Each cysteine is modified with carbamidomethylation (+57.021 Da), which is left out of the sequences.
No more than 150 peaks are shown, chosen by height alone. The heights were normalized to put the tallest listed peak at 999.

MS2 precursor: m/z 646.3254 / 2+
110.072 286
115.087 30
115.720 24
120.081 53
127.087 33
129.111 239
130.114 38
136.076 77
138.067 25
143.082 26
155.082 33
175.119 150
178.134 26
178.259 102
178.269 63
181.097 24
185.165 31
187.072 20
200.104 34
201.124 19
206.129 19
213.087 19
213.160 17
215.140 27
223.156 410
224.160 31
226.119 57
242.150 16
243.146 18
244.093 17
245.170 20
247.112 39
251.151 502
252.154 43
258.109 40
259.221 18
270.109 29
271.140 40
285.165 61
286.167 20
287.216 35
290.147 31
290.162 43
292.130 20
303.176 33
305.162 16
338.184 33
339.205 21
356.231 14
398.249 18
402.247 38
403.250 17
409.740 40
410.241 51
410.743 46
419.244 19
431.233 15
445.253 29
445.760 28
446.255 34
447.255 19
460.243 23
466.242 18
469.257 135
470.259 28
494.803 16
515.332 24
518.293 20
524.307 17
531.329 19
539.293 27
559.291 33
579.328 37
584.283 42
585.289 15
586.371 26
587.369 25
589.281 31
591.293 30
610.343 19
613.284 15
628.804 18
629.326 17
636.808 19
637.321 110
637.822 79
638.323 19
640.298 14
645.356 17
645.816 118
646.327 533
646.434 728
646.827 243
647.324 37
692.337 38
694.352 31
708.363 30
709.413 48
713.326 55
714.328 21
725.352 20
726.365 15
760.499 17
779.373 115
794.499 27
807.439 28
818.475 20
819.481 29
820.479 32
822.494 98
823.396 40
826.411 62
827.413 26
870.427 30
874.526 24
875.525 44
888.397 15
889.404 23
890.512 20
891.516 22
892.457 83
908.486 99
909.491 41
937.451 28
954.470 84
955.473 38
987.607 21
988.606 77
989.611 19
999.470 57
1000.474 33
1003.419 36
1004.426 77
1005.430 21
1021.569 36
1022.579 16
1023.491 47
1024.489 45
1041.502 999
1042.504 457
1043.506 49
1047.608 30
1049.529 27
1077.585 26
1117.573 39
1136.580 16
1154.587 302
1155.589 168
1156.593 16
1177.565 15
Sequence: HLSQLEDFFR
Conf.: almost certain
Alternatives: none in contention
PTMs: none | Elemental formula: C59H86N16O17 | Precursor mass error: +0.4 ppm | Cleavages seen: 8 of 9 | Protein: Probable hemolysin protein (RHE_CH00749, Q2KC73) | Residues: 279-288 | Protein's organism: Rhizobium etli | Precursor neutral mass: 1290.636 Da | Order not fixed by the main ion series: none
Interpreted peaks:
- 110.072: immonium H
- 120.081: immonium F
- 175.119: y(1)
- 201.124: internal-LS
- 223.156: a(2)
- 224.160: a(2) 13C
- 242.150: internal-QL
- 251.151: b(2)
- 252.154: b(2) 13C
- 305.162: y(2)-NH3
- 338.184: b(3)
- 466.242: b(4)
- 469.257: y(3)
- 470.259: y(3) 13C
- 579.328: b(5)
- 584.283: y(4)
- 585.289: y(4) 13C
- 637.321: precursor-H2O^2
- 637.822: precursor-H2O^2 13C
- 638.323: precursor-H2O^2 13C2
- 646.327: precursor^2
- 646.827: precursor^2 13C
- 647.324: precursor^2 13C2
- 708.363: b(6)
- 713.326: y(5)
- 714.328: y(5) 13C
- 823.396: b(7)
- 826.411: y(6)
- 827.413: y(6) 13C
- 937.451: y(7)-NH3
- 954.470: y(7)
- 955.473: y(7) 13C
- 1023.491: y(8)-H2O
- 1024.489: y(8)-H2O 13C
- 1041.502: y(8)
- 1042.504: y(8) 13C
- 1043.506: y(8) 13C2
- 1136.580: y(9)-H2O
- 1154.587: y(9)
- 1155.589: y(9) 13C
- 1156.593: y(9) 13C2

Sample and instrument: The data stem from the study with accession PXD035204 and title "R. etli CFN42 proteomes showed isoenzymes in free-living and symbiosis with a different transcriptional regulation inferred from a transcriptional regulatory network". Sample from Rhizobium etli CFN 42. Recorded for this sample: strain: CFN42; material: free-living cells; setting: free-living culture; time: 6 h growth; medium: minimal medium with ammonium chloride and succinate. Proteolysis was carried out with trypsin. The spectra come from LTQ, and fragmentation was by HCD.